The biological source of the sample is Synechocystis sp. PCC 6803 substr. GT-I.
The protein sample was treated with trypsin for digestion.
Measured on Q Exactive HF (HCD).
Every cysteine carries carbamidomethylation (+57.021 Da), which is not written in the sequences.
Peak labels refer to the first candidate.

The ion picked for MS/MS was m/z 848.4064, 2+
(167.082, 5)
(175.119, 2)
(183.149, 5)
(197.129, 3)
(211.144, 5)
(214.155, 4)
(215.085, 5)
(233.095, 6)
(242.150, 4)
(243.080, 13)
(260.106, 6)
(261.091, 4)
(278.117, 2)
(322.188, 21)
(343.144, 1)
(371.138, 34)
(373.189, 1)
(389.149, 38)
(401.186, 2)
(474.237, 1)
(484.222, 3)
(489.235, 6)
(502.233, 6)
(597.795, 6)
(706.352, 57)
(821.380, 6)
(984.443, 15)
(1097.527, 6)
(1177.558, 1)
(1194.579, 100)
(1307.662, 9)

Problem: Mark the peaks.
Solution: y1 175.12, y2 322.19, y6 706.35, y7 821.38, y8 984.44, y9 1097.53, y10 1194.58, y10^2 597.80, y11 1307.66, b2 261.09, b3 389.15, b4 502.23, y10-NH3 1177.56, b2-H2O 243.08, b3-H2O 371.14, b4-H2O 484.22, a2 233.10, a4 474.24, int. LP-CO 183.15, int. LP 211.14, int. QL-CO 214.16, int. QL 242.15, int. MQ 260.11, int. MQL 373.19, int. PIYD 489.24

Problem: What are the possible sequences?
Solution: EMQLPIYDPATDFR - confident

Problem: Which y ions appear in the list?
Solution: y1, y2, y6, y7, y8, y9, y10 and y11.

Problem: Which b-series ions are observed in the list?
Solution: b2, b3 and b4.

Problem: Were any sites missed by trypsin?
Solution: Missed sites: 0.